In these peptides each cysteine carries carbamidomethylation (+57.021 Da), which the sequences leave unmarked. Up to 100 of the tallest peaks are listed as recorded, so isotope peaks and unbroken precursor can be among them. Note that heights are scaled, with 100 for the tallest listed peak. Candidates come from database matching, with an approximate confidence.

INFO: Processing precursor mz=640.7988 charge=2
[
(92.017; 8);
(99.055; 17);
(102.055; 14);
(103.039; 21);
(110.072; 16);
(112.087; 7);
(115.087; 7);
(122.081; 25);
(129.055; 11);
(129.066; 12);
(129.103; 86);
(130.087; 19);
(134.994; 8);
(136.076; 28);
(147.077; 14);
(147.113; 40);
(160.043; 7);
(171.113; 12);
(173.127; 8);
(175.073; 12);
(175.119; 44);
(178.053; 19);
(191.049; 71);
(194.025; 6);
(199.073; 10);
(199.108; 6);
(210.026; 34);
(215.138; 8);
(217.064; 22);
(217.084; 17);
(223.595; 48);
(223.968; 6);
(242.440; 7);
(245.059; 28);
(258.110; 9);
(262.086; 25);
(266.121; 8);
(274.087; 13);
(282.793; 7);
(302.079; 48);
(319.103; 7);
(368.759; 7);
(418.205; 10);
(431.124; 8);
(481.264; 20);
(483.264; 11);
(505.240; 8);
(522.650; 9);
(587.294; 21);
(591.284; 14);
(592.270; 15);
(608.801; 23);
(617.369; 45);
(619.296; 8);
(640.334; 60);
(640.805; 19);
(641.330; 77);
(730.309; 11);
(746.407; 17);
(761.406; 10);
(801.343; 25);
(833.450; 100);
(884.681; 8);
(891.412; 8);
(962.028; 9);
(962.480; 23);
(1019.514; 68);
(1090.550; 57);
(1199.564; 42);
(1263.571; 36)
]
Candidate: [Carbamyl]-M[Oxidation]AGESESNLRK, 0.90
Modified residues: carbamylation on the N-terminus and oxidation on M1 | Chemical formula: C49H85N17O21S | Theoretical neutral mass: 1279.5827 Da | Mass error: +0.3 ppm | Explained intensity: 39% | Backbone bonds with an ion: 7 of 10 | Species: Saccharomyces cerevisiae
Assigned peaks: 147.11 y1 +K, 617.37 y5, 746.41 y6 +E, 833.45 y7 +S, 962.48 y8 +E, 1019.51 y9 +G, 1090.55 y10 +A, 191.05 b1 +[Carbamyl]-M[Oxidation], 262.09 b2 +A, 319.10 b3 +G, 129.10 y1-H2O, 130.09 y1-NH3, 608.80 precursor-CH4SO++, 258.11 internal-AGE, 102.06 imm E, 112.09 imm R-NH3

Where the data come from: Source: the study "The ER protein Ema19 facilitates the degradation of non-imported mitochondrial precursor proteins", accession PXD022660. The study's record names Chlamydomonas reinhardtii and Saccharomyces cerevisiae. The sample: material: cell lysate; medium: full medium with 2% glucose; extract: GFP-Trap co-immunoprecipitation, on-bead tryptic digest. Proteins were subjected to digestion with trypsin. Mass spectrometer: Q Exactive HF. Multiply charged fragments may be listed at their singly charged m/z, since the data were charge-deconvoluted.